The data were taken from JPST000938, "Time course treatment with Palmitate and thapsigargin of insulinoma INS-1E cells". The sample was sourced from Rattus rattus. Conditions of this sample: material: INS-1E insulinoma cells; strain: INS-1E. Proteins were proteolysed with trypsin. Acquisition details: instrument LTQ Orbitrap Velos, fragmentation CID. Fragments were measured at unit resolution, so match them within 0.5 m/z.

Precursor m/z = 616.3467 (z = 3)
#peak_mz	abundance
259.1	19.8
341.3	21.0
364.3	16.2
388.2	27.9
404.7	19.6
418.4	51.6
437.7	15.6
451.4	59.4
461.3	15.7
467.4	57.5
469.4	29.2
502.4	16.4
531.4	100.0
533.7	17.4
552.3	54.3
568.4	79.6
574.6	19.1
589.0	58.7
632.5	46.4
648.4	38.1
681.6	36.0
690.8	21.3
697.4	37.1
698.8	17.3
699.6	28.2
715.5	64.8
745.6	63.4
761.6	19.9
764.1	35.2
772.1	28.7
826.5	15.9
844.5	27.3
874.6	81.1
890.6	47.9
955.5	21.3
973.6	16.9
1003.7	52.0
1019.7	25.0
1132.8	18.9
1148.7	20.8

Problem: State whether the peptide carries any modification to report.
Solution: Yes, the peptide carries an iTRAQ 8-plex tag on the N-terminus, dioxidation on M8 and an iTRAQ 8-plex tag on K10.

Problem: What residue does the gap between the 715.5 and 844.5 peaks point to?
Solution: Gap 129.0: glutamate (E), residue mass 129.0.

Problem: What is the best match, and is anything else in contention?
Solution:
* [iTRAQ8plex]-LITLEEEM[Dioxidation]TK[iTRAQ8plex] - 90%

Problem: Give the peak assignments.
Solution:
b1 418.4
b5^2 437.7
y1 451.4
b6^2 502.4
b2 531.4
b3 632.5
b8^2 648.4
y3-H2O 697.4
b9^2 698.8
y3 715.5
b4 745.6
y4-H2O 826.5
y4 844.5
b5 874.6
y5-H2O 955.5
y5 973.6
b6 1003.7
b7 1132.8